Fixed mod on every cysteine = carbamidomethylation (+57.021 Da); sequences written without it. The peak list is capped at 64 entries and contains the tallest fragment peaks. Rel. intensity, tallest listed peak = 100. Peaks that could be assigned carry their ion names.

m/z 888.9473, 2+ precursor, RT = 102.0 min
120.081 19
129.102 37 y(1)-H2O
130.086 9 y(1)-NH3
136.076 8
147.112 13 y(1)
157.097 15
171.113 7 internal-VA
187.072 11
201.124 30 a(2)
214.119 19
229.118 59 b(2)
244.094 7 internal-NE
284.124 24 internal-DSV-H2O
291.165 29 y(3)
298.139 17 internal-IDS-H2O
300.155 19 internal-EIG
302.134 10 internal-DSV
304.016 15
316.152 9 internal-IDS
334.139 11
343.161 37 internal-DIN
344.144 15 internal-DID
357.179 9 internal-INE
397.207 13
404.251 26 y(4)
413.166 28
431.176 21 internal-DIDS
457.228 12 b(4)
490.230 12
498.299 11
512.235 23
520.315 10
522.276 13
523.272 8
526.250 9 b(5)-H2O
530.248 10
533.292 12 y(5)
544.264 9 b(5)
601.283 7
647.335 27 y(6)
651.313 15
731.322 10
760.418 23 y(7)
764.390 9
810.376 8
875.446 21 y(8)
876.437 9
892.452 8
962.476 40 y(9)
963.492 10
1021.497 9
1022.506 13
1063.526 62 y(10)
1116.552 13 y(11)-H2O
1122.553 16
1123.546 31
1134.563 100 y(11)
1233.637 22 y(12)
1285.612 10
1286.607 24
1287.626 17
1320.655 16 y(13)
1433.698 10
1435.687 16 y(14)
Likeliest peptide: IDIDSVATSDINEIGSK (0.99)
Formula: C74H125N19O31
Calculated monoisotopic mass: 1775.8789 Da
Error: +0.7 ppm
Matched intensity: 64%
Bond coverage: 14 of 16
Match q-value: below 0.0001
Protein: Flagellar hook-associated protein 2 (fliD, A0AAI8QGX7)
Position in protein: 100-116
Measured neutral mass: 1775.880 Da

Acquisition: The sample comes from Helicobacter cinaedi CCUG 18818 = ATCC BAA-847. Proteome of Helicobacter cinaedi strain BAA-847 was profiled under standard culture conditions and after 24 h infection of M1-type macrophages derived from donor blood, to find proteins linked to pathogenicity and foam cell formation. Conditions of this sample: strain: ATCC BAA-847. Protease: trypsin. Instrument of acquisition: Q Exactive HF.